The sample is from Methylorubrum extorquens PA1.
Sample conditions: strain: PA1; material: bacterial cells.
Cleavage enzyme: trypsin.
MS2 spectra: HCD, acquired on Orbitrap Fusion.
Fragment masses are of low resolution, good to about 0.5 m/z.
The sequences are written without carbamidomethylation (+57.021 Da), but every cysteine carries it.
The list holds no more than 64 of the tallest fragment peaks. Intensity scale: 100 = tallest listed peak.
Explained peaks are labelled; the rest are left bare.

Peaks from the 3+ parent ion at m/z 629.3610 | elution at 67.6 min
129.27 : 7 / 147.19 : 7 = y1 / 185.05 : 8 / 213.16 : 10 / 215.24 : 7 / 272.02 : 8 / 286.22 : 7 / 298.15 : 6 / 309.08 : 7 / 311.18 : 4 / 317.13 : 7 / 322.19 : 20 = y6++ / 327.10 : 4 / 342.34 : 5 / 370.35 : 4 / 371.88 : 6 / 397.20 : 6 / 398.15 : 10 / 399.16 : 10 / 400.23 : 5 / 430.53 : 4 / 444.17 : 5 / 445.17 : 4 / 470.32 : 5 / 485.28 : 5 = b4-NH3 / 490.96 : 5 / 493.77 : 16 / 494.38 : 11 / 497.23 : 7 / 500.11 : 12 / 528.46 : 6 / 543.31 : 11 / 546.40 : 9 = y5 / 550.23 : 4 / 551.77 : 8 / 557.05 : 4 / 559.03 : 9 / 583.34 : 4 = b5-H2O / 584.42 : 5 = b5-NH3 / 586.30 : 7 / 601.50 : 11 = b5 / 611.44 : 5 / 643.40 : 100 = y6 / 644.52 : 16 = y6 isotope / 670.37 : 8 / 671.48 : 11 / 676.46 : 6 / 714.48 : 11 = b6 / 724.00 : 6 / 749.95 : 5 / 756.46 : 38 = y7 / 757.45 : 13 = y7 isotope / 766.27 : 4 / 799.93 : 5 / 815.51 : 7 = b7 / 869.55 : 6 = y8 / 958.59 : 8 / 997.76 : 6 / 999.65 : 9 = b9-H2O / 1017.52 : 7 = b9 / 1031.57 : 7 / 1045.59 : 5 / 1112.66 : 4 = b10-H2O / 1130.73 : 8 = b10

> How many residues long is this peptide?
The peptide is 17 residues long.

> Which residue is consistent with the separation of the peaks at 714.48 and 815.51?
A difference of 101.03 is observed; it matches threonine (T), residue mass 101.05.

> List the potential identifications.
MKELVITDSILPTQAVK
How sure: confident
Runners-up: none in contention

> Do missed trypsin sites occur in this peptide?
The peptide has 1, after K2.